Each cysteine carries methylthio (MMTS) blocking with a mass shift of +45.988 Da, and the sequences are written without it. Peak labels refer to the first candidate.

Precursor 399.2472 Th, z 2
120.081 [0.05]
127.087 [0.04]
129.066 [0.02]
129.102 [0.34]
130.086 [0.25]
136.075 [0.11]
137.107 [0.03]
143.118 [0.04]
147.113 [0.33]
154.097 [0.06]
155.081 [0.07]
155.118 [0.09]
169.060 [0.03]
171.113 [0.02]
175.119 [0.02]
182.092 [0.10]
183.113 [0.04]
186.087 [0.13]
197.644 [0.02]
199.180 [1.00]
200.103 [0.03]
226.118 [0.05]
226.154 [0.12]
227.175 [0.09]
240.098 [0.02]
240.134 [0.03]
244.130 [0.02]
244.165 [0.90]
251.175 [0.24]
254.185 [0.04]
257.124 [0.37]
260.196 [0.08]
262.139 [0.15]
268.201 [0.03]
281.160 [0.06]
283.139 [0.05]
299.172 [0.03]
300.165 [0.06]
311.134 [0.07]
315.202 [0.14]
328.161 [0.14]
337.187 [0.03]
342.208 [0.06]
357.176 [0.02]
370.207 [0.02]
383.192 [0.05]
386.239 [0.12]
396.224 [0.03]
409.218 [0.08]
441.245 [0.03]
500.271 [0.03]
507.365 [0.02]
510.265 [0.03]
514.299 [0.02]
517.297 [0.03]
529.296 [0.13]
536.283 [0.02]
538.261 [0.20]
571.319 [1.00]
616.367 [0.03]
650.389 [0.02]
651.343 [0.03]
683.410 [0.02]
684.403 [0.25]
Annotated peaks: {"147.113": "y1 +K", "244.165": "y2 +P", "315.202": "y3 +A", "386.239": "y4 +A", "514.299": "y5 +Q", "571.319": "y6 +G", "684.403": "y7 +I", "227.175": "b2 +LI", "129.102": "y1-H2O", "130.086": "y1-NH3", "226.154": "y2-H2O", "199.180": "a2", "143.118": "internal-IG-CO", "171.113": "internal-IG", "186.087": "internal-GQ", "200.103": "internal-QA", "240.134": "internal-AAP", "257.124": "internal-GQA", "299.172": "internal-IGQ", "328.161": "internal-GQAA", "370.207": "internal-IGQA"}
Candidate sequences: {"LIGQAAPK": "99%"}
Molecular formula: C36H64N10O10 | Precursor error: -1.1 ppm | Explained intensity: 69% | Cleavages seen: 7 of 7 | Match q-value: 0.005 | Specificity: one end was not made by the enzyme | Residues whose order the peaks leave open: none

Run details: The sample was obtained from Marchantia polymorpha. Enzyme used for proteolysis: trypsin. Instrument: Orbitrap Exploris 480, HCD.